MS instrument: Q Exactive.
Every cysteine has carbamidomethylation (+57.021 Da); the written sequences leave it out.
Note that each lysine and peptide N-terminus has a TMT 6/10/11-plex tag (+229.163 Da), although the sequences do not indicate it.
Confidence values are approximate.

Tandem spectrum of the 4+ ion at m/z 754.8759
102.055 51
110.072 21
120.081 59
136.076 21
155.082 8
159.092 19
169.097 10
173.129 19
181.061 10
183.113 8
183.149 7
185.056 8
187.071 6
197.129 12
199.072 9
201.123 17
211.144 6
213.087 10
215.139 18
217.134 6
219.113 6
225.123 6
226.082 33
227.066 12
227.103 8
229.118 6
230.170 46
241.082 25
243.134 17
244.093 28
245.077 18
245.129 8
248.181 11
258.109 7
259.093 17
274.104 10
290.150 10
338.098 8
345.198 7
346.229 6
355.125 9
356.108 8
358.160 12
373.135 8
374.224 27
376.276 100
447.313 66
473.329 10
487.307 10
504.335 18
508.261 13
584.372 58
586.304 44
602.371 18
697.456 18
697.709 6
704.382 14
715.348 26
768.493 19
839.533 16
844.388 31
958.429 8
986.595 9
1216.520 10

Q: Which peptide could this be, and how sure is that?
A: GSPDEENEEIEDLSDAAFAALHAK
ID confidence: 0.99

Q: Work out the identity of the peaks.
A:
ion	m/z
y1 +K	376.276
y2 +A	447.313
y3 +H	584.372
y4 +L	697.456
y5 +A	768.493
y6 +A	839.533
y7 +F	986.595
b2 +GS	374.224
b4 +PD	586.304
b5 +E	715.348
b6 +E	844.388
b7 +N	958.429
b9 +EE	1216.520
a2	346.229
int. LS-CO	173.129
int. LS-H2O	183.113
int. DA	187.071
int. LS	201.123
int. PD	213.087
int. EI-CO	215.139
int. AF	219.113
int. EI-H2O	225.123
int. EN-H2O	226.082
int. DE-H2O	227.066
int. DL	229.118
int. EE-H2O	241.082
int. EI	243.134
int. EN	244.093
int. DE	245.077
int. DAA	258.109
int. EE	259.093
int. SDA	274.104
int. AAF	290.150
int. EEN-H2O	355.125
int. IED	358.160
int. EEN	373.135
imm. E	102.055
imm. H	110.072
imm. F	120.081
tag ion	230.170

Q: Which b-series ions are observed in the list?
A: b2, b4, b5, b6, b7 and b9.

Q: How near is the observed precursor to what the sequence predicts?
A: m/z calculated: 754.8751. Resulting error: +1.0 ppm.

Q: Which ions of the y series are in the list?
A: y1, y2, y3, y4, y5, y6 and y7.

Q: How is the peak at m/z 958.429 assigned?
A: m/z 958.429, ion b7, the first 7 residues (GSPDEEN), charge 1+.